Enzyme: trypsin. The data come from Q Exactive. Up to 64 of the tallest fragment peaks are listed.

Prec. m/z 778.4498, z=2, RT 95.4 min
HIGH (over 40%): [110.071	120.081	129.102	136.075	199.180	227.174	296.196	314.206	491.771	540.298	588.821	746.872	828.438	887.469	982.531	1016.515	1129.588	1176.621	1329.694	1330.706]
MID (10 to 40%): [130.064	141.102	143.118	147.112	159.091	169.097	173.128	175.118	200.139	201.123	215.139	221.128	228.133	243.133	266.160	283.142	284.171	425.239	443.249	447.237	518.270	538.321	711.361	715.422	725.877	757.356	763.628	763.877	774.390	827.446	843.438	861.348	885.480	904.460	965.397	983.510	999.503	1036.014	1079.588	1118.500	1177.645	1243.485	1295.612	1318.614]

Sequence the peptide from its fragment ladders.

The neutral mass calculated from the precursor m/z 778.4498 and charge 2+ is 1554.885 Da.

The y series goes from the C-terminus, and its starting value is water plus a proton (19.018):
y1 147.112: +128.094 = K
y2 284.171: +137.059 = H
y3 447.237: +163.066 = Y
y4 518.270: +71.033 = A
y6 774.390: +256.120 = perhaps Q + Q
y7 887.469: +113.079 = L/I
y8 1016.515: +129.046 = E
y9 1129.588: +113.073 = L/I
From the last y ion up to MH+: 426.30 = unidentified residues

b ladder (N-terminus first), start = proton (1.007):
b2 227.174: +226.167 = perhaps L/I + L/I
b3 314.206: +87.032 = S

The complement of y 1129.588 lies 113.11 from b 314.206: L/I

That gives <gap 226.167>SLLEL<gap 256.120>AYHK; these steps do not settle the rest. L stands for leucine or isoleucine, which have the same mass.

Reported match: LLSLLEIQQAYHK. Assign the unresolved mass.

226.167 Da is LL, whose residues add up to 226.168.
256.120 Da is QQ, whose residues add up to 256.117.
The peptide's calculated mass is 1554.877 Da.

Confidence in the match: 99%
Fragment matches: [(110.07, "H immonium"), (129.10, "y1-H2O"), (136.08, "Y immonium"), (147.11, "y1"), (199.18, "a2"), (227.17, "b2"), (266.16, "y2-H2O"), (284.17, "y2"), (296.20, "b3-H2O"), (314.21, "b3"), (443.25, "int(SLLE)"), (447.24, "y3"), (518.27, "y4"), (757.36, "y6-NH3"), (774.39, "y6"), (887.47, "y7"), (1016.52, "y8"), (1129.59, "y9")]